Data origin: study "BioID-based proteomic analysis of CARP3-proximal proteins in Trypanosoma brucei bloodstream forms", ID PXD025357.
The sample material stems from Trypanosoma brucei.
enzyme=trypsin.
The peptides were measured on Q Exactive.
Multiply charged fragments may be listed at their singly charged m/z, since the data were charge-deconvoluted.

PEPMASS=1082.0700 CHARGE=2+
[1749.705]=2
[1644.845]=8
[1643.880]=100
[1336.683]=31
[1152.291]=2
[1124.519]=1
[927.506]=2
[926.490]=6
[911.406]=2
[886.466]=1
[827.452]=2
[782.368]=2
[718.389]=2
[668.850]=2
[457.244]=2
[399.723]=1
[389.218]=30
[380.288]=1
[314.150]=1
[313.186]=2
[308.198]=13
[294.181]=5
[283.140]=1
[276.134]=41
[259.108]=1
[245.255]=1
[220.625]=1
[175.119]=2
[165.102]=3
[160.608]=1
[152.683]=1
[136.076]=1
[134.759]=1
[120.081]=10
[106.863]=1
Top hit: FQLMPPIPGQQPAISTYFK (prob. 90%)
Modified residues: none | Error: +0.9 ppm | Intensity explained: 86% | Backbone bonds with an ion: 7 of 18 | From protein: Clathrin heavy chain (Tb10.70.0830, Q38B01) | Protein positions: 403-421 | Species: Trypanosoma brucei | Observed mass: 2162.125 Da
Fragment matches: 120.08 -> immonium F; 136.08 -> immonium Y; 259.11 -> b2-NH3; 276.13 -> b2; 283.14 -> int(PGQ); 294.18 -> y2; 308.20 -> int(PPI); 389.22 -> b3; 457.24 -> y3; 668.85 -> y12(2+); 827.45 -> b7; 926.49 -> y8; 1336.68 -> y12; 1643.88 -> y15